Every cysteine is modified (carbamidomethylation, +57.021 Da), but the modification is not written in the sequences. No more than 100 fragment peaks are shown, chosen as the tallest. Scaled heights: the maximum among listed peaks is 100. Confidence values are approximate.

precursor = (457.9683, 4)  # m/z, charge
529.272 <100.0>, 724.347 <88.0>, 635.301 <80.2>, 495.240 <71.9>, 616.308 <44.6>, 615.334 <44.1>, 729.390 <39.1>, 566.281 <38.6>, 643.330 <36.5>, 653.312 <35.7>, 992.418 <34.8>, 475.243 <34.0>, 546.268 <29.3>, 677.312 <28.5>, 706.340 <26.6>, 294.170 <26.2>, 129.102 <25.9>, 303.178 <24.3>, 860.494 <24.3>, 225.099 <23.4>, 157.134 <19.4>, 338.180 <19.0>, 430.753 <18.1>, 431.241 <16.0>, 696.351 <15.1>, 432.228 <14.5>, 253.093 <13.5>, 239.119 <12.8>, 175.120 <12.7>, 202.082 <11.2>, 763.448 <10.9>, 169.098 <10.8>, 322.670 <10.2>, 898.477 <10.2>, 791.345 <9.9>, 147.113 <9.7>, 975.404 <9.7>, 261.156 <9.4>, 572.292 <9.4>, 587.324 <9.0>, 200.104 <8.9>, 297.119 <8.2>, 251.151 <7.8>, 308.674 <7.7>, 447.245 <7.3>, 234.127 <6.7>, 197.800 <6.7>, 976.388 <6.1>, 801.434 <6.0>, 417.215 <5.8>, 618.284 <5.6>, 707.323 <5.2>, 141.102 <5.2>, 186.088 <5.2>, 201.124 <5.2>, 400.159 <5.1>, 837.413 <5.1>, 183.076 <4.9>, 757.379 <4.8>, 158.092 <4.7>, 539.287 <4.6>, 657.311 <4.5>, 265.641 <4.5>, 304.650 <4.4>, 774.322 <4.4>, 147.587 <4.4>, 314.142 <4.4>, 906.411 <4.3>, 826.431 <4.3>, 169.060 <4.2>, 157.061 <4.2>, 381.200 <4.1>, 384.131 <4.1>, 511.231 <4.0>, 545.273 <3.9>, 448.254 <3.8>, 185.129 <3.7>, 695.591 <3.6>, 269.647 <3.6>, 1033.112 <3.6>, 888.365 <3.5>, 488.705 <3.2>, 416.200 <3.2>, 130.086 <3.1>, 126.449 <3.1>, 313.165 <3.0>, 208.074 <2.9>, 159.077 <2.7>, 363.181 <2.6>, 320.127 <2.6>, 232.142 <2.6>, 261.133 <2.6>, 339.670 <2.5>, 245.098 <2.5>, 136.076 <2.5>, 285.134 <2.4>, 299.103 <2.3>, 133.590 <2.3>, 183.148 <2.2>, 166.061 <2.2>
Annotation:
- 147.113: y1
- 431.241: y3
- 546.268: y4
- 677.312: y5
- 791.345: y6
- 992.418: y8
- 294.170: b2
- 147.587: b2²⁺
- 381.200: b3
- 495.240: b4
- 566.281: b5
- 653.312: b6
- 724.347: b7
- 129.102: y1-H2O
- 130.086: y1-NH3
- 774.322: y6-NH3
- 888.365: y7-NH3
- 975.404: y8-NH3
- 239.119: b4-H2O²⁺
- 635.301: b6-H2O
- 706.340: b7-H2O
- 707.323: b7-NH3
- 696.351: a7
- 384.131: int. MDH
- 400.159: int. DHF
Peptide candidates:
- RHSNASAISNNMDHFK 99%
Modified residues: none | Molecular formula: C75H117N27O25S | Theoretical neutral mass: 1827.8435 Da | Error: +0.3 ppm | Explained intensity: 43% | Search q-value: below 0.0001 | Taxon: Sordaria macrospora | Measured neutral mass: 1827.844 Da | Residues whose order the peaks leave open: R1-H2, S9-N10, H14-F15
Looks chimeric with: SHIHPALSPEAGR (3+), giving y1 175.120, b2 225.099, y2 232.142, y3 303.178, b3 338.180, b4 475.243, y5 529.272, b5 572.292, y6 616.308, b6 643.330, y7 729.390

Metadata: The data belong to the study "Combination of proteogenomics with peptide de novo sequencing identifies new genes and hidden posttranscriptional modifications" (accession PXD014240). Source organism: Sordaria macrospora. The sample: strain: R19027 (wild type); genotype: wild type; genome: PRJNA391581; material: mycelium; time: 7 days; medium: BMM liquid medium; method: trypsin digestion, pH 8. The digest was prepared with trypsin.